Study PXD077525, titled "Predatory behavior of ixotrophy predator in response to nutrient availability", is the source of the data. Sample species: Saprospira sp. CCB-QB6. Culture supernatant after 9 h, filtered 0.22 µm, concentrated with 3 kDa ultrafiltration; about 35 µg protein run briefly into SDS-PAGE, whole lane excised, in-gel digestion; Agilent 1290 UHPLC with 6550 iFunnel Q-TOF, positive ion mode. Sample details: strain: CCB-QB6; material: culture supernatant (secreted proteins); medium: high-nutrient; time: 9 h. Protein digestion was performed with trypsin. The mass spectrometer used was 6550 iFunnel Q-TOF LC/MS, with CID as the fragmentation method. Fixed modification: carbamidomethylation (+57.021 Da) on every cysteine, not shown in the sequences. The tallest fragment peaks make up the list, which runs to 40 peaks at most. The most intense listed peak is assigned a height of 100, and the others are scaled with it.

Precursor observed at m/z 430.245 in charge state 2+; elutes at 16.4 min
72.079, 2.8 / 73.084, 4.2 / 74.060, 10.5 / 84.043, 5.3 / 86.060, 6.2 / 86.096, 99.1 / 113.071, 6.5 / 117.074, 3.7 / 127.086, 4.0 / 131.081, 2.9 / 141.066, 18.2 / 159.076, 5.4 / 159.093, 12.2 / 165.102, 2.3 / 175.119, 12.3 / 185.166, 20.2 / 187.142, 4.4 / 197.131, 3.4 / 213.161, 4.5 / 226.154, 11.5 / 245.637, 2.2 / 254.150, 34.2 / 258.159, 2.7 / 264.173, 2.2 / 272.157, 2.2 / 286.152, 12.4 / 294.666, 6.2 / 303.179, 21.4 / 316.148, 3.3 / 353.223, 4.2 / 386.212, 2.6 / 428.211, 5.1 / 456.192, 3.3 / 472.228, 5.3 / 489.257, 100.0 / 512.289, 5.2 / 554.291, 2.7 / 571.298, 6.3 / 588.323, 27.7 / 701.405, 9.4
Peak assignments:
| m/z | ion |
|---|---|
| 72.079 | Imm-V |
| 74.060 | Imm-T |
| 86.096 | Imm-L/I |
| 131.081 | a2 |
| 141.066 | b2-H2O |
| 159.076 | b2 |
| 159.093 | Imm-W |
| 175.119 | y1 |
| 185.166 | internal-LV-CO |
| 213.161 | internal-LV |
| 254.150 | b3-H2O |
| 272.157 | b3 |
| 286.152 | y3-NH3 |
| 294.666 | y5++ |
| 303.179 | y3 |
| 353.223 | b4-H2O |
| 472.228 | y4-NH3 |
| 489.257 | y4 |
| 571.298 | y5-NH3 |
| 588.323 | y5 |
| 701.405 | y6 |
Potential peptides:
* GTLVWGAR (prob. 98%)
Calculated monoisotopic mass: 858.4712 Da | Cleavages seen: 5 of 7 | Observed mass: 858.475 Da | Order taken from the database: G1-T2, G6-A7